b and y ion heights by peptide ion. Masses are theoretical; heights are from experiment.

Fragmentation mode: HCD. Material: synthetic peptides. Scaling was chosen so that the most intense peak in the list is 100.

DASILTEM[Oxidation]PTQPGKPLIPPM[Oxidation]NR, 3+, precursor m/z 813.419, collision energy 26
{175.119, 8} = y1|{187.071, 10} = b2|{274.103, 34} = b3|{315.655, 12} = y5(2+)
{387.187, 27} = b4|{477.266, 10} = y8(2+)|{500.271, 12} = b5|{601.319, 7} = b6
{618.350, 37} = y11(2+)|{630.303, 84} = y5|{682.379, 4} = y12(2+)|{730.362, 3} = b7
{743.387, 7} = y6|{781.430, 59} = y14(2+)|{854.947, 38} = y15(2+)|{877.397, 8} = b8
{919.469, 38} = y16(2+)|{953.524, 45} = y8|{969.992, 100} = y17(2+)|{1026.534, 82} = y18(2+)
{1083.077, 7} = y19(2+)|{1126.593, 5} = y20(2+)|{1203.556, 4} = b11|{1235.693, 18} = y11

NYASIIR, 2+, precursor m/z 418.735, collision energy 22
{175.119, 4} = y1|{278.114, 25} = b2|{288.203, 6} = y2|{349.151, 9} = b3
{361.713, 5} = y6(2+)|{401.287, 6} = y3|{488.319, 38} = y4|{559.356, 100} = y5
{722.420, 6} = y6

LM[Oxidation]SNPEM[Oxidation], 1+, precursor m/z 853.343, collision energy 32
{166.053, 7} = y1|{261.127, 15} = b2|{295.096, 6} = y2|{392.149, 100} = y3
{462.202, 6} = b4|{506.192, 5} = y4|{688.297, 3} = b6

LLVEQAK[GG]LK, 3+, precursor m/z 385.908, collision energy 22
{147.113, 21} = y1|{227.175, 89} = b2|{260.197, 51} = y2|{326.244, 13} = b3
{351.219, 13} = y5(2+)|{415.740, 16} = y6(2+)|{455.286, 15} = b4|{465.274, 100} = y7(2+)
{502.335, 64} = y3|{521.816, 44} = y8(2+)|{573.372, 67} = y4|{583.345, 16} = b5
{654.382, 6} = b6|{701.430, 90} = y5|{830.473, 66} = y6|{896.520, 4} = b7
{929.541, 3} = y7

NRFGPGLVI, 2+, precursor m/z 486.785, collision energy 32
{132.102, 18} = y1|{231.170, 17} = y2|{271.151, 3} = b2|{315.161, 4} = b6(2+)
{371.703, 7} = b7(2+)|{475.241, 3} = b4|{629.315, 38} = b6|{742.399, 100} = b7
{841.468, 23} = b8

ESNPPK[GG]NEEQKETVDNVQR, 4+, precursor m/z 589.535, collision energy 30
{175.119, 8} = y1|{201.627, 3} = y3(2+)|{217.082, 9} = b2|{303.178, 31} = y2
{331.125, 5} = b3|{402.246, 17} = y3|{516.289, 27} = y4|{544.788, 7} = y9(2+)
{570.252, 2} = b9(2+)|{608.818, 6} = y10(2+)|{610.970, 4} = y14(3+)|{631.316, 52} = y5
{643.320, 27} = y15(3+)|{673.339, 11} = y11(2+)|{675.671, 100} = y16(3+)|{713.686, 4} = y17(3+)
{730.384, 9} = y6|{737.860, 9} = y12(2+)|{794.882, 18} = y13(2+)|{831.432, 17} = y7
{960.474, 14} = y8|{964.477, 8} = y15(2+)|{1088.569, 5} = y9

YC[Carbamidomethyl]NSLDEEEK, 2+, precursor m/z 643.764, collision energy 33
{147.113, 29} = y1|{276.155, 22} = y2|{324.101, 45} = b2|{405.198, 14} = y3
{438.144, 3} = b3|{525.176, 5} = b4|{534.241, 25} = y4|{562.232, 9} = y9(2+)
{649.268, 37} = y5|{762.352, 22} = y6|{849.384, 37} = y7|{963.427, 100} = y8
{1123.457, 23} = y9

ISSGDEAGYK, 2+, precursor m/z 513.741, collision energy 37
{147.113, 25} = y1|{201.123, 34} = b2|{310.176, 29} = y2|{367.198, 72} = y3
{438.235, 63} = y4|{567.277, 35} = y5|{682.304, 12} = y6|{739.326, 32} = y7
{826.358, 74} = y8|{913.390, 100} = y9